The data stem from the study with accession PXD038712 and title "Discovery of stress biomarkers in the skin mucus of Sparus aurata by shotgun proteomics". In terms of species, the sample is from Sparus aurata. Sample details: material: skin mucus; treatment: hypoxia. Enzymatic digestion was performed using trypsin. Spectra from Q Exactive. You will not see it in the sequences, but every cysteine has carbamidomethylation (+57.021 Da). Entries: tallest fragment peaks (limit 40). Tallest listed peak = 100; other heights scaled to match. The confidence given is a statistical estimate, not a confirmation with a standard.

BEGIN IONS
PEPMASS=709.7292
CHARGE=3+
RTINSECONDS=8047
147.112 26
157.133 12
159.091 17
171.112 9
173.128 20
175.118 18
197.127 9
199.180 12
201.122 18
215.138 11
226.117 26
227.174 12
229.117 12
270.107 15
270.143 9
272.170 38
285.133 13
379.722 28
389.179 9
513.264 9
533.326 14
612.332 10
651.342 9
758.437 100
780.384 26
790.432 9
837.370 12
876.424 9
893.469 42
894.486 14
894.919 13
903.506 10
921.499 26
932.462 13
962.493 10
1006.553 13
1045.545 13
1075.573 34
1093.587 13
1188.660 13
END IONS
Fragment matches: y1 (147.112); a2 (157.133); internal IS-CO (173.128); internal LI-CO (199.180); internal IS (201.122); y4-NH3 2+ (215.138); internal PQ (226.117); internal LI (227.174); y7 2+ (379.722); internal YPQ (389.179); internal PQSSL (513.264); y5 (533.326); internal PQSSLV (612.332); b6 (651.342); y7 (758.437); b7 (780.384); b8 (893.469); y8 (921.499); b9 (1006.553); b10-H2O (1075.573); b10 (1093.587); b11-H2O (1188.660)
First choice: AISLHEELISLYPQSSLVK [99%]
Modifications: none
Formula: C97H159N23O30
Explained intensity: 66%
Bonds covered: 9 of 18
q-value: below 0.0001
Source protein: Interferon-induced protein with tetratricopeptide repeats 1-like (LOC115590993, A0A671USZ8)
Protein positions: 314-332
Organism: Sparus aurata
Neutral mass: 2126.166 Da
Residues whose order the peaks leave open: A1-E6, P13-Q14, S15-V18